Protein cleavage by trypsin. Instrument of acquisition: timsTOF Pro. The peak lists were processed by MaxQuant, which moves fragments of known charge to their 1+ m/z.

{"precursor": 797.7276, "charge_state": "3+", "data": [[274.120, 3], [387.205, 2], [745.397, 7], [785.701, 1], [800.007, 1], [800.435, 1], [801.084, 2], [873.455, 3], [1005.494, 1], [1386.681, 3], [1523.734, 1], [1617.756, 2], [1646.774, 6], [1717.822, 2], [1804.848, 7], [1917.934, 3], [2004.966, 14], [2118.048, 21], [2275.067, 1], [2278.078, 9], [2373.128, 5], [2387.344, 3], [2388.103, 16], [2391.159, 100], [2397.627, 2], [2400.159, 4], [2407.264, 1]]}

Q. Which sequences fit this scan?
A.
1. IC[+57.0215]LSISGHHPETWQPSWSIR, 99%

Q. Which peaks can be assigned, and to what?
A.
* 274.120 = b2
* 387.205 = b3
* 745.397 = y6
* 873.455 = y7
* 1005.494 = b9
* 1386.681 = y11
* 1523.734 = y12
* 1646.774 = b14
* 1717.822 = y14
* 1804.848 = y15
* 1917.934 = y16
* 2004.966 = y17
* 2118.048 = y18
* 2278.078 = y19
* 2391.159 = precursor

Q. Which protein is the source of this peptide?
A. Ubiquitin-conjugating enzyme E2 J1 (Ube2j1, Q9JJZ4), residues 90 to 109.

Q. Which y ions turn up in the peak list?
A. y6, y7, y11, y12, y14, y15, y16, y17, y18 and y19.

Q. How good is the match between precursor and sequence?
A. A theoretical m/z of 797.7269 puts the error at +0.8 ppm.

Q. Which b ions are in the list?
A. b2, b3, b9 and b14.